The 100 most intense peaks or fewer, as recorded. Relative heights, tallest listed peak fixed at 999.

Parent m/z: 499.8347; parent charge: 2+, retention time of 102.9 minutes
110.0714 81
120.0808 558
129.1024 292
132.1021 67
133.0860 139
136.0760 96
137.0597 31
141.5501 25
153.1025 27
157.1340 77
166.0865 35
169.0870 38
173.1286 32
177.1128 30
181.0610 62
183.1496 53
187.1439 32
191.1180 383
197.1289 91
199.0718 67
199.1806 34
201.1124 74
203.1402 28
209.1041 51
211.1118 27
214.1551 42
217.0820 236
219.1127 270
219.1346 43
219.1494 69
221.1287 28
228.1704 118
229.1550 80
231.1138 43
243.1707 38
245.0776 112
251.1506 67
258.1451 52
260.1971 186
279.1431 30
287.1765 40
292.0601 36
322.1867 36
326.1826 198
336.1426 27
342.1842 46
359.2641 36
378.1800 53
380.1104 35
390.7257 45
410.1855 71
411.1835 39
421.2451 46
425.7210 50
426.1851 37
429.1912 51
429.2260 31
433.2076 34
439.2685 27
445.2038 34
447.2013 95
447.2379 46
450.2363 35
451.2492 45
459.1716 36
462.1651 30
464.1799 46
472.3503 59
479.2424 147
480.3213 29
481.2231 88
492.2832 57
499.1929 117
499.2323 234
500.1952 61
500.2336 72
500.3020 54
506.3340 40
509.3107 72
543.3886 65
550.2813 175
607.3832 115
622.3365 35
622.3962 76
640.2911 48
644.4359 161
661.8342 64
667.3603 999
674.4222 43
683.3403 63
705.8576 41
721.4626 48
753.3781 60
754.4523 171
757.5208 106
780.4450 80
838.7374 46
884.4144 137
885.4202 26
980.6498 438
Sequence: QLLTAIVKL
Confidence in the match: very likely
Other possibilities: -
Chemical formula: C47H87N11O12
Monoisotopic mass: 997.6536 Da
Mass error: +1.3 ppm
Share of listed intensity explained: 10%
Order not fixed by the main ion series: Q1-L2
Explained peaks: 132.1021 y1, 260.1971 y2, 359.2641 y3, 472.3503 y4, 543.3886 y5, 644.4359 y6, 757.5208 y7, 243.1707 y2-17, 509.3107 b5-18, 622.3962 b6-18, 721.4626 b7-18, 214.1551 a2

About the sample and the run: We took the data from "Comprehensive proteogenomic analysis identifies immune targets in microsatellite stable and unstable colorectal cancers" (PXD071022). Organism of origin: Homo sapiens. Conditions of this sample: material: primary tumor tissue (rectum); clinical group: rectum adenocarcinoma; extract: HLA class I peptides (W6/32 immunoprecipitation). Peptides analyzed as is, no protease digest. Note that the instrument was Orbitrap Ascend.